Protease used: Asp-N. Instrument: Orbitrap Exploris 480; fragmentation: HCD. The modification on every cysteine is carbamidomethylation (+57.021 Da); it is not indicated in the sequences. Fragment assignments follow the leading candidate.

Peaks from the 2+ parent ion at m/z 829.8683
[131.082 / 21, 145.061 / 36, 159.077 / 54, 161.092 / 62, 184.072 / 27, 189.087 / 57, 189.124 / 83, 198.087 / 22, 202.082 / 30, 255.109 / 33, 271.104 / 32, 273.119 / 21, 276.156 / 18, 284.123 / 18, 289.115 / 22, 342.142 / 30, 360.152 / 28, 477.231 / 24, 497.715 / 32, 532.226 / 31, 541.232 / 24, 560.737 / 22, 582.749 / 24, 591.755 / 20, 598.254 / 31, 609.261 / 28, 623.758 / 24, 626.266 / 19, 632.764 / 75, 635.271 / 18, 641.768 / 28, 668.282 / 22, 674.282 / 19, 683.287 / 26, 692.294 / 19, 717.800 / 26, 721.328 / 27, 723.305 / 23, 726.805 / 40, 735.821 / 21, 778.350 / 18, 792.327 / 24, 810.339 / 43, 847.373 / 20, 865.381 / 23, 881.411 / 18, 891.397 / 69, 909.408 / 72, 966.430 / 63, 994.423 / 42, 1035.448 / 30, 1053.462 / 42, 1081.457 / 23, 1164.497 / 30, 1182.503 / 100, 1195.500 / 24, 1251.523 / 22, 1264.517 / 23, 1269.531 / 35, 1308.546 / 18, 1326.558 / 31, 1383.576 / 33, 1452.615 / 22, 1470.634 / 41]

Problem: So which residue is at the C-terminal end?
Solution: The residue is valine (V).

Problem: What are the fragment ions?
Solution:
y2 189.124
y3 276.156
y6 477.231
b2 189.087
b6 609.261
b8 723.305
b9 810.339
b10 909.408
b11 966.430
b12 1053.462
b13 1182.503
b13 2+ 591.755
b14 1269.531
b14 2+ 635.271
b15 1326.558
b16 1383.576
b16 2+ 692.294
b9-H2O 792.327
b10-H2O 891.397
b12-H2O 1035.448
b13-H2O 1164.497
b13-H2O 2+ 582.749
b14-H2O 1251.523
b14-H2O 2+ 626.266
b15-H2O 1308.546
b16-H2O 2+ 683.287
b17-H2O 2+ 726.805
a2 161.092
a10 881.411
internal SA-CO 131.082
internal GS 145.061
internal SA 159.077
internal GGS-H2O 184.072
internal GGS 202.082
internal GGSA 273.119
internal PAD 284.123
internal SGGS 289.115

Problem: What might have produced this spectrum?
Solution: TSPADHGGSVGSESGGSAV [99%]

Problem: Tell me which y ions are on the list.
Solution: y2, y3 and y6.

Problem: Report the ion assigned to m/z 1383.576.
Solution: At m/z 1383.576: b16, corresponding to the first 16 residues (TSPADHGGSVGSESGG), charge 1+.

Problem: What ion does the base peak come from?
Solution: mz=1182.503; ion=b13; description=the first 13 residues (TSPADHGGSVGSE), charge 1+

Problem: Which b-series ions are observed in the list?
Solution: b2, b6, b8, b9, b10, b11, b12, b13, b14, b15 and b16.